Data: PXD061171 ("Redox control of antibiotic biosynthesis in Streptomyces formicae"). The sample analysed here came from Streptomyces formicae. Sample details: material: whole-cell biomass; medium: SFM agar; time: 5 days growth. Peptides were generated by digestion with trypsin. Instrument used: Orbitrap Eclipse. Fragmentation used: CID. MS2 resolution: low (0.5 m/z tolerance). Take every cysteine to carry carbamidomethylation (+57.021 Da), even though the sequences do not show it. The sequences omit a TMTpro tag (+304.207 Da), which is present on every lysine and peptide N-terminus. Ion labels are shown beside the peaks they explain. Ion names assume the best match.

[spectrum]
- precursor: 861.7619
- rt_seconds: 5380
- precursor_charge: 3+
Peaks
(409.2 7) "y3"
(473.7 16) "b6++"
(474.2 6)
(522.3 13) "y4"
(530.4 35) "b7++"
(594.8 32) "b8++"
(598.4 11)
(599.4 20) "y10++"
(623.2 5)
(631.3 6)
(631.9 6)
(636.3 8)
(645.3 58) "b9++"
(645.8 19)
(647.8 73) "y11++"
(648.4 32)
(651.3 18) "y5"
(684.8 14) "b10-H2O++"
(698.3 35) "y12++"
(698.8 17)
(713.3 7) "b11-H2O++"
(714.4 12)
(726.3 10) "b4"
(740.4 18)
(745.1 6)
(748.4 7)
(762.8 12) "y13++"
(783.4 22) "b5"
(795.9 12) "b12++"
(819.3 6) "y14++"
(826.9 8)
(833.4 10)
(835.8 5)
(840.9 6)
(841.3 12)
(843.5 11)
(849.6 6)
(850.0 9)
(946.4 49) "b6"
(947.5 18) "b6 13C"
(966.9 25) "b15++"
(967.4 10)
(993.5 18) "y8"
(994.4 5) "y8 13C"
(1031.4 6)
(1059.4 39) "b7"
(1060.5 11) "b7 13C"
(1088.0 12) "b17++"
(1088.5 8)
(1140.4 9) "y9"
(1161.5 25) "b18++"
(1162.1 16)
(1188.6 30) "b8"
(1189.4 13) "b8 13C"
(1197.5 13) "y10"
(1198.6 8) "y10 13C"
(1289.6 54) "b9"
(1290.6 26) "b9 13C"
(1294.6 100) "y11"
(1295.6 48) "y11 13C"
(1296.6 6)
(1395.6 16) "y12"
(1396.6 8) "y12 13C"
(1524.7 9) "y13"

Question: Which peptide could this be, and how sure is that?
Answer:
#1 NSGYGYIETPGFENVELFSR (secure, 99%)

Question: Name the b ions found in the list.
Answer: b4, b5, b6, b7, b8, b9, b12, b15, b17 and b18.

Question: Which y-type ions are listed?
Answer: y3, y4, y5, y8, y9, y10, y11, y12, y13 and y14.

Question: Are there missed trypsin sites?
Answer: Missed cleavages: none.

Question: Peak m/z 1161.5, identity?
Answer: m/z 1161.5 corresponds to b18++, i.e. the first 18 residues (NSGYGYIETPGFENVELF), charge 2+.